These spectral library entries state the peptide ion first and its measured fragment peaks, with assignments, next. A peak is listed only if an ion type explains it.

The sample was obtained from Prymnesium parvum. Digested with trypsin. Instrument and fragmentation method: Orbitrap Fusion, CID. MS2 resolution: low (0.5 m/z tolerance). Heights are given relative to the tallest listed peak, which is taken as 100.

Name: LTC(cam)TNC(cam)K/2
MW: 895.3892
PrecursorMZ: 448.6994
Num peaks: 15
147.11 2 y1
187.16 21 a2
215.15 34 b2
307.12 3 y2
341.59 15 y5++
357.16 11 b3-H2O
375.18 3 b3
392.18 8 y6++
421.22 7 y3
422.23 1 y3 isotope
439.77 88 precursor-H2O++
522.29 18 y4
523.27 1 y4 isotope
682.32 100 y5
783.36 14 y6
Assignment confidence: firm

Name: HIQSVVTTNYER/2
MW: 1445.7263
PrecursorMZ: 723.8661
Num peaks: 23
223.15 13 a2
251.17 31 b2
304.21 3 y2
361.34 19 b3-H2O
379.35 7 b3
448.29 6 b4-H2O
466.34 4 b4
467.17 4 y3
537.27 48 a5
547.35 9 b5-H2O
565.22 6 b5
581.42 7 y4
682.40 7 y5
714.95 32 precursor-H2O++
783.40 22 y6
866.52 4 b8
882.42 28 y7
981.65 7 y8
1068.53 28 y9
1179.72 9 y10-NH3
1196.64 100 y10
1197.69 5 y10 isotope
1309.73 7 y11
Assignment confidence: firm

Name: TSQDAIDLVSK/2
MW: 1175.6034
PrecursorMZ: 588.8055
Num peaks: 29
189.11 9 b2
234.17 21 y2
299.15 4 b3-H2O
317.17 7 b3
333.26 21 y3
414.21 3 b4-H2O
431.21 8 y8++
432.14 15 b4
446.33 18 y4
475.24 4 a5
485.17 10 b5-H2O
485.84 19 y9-H2O++
494.80 67 y9++
503.21 17 b5
538.27 16 y10++
561.38 51 y5
579.91 100 precursor-H2O++
598.32 6 b6-H2O
616.26 17 b6
674.49 50 y6
731.48 7 b7
745.44 45 y7
860.45 72 y8
861.32 5 y8 isotope
925.53 7 b9-H2O
943.55 19 b9
988.54 37 y9
1030.47 6 b10
1057.55 3 y10-H2O
Assignment confidence: firm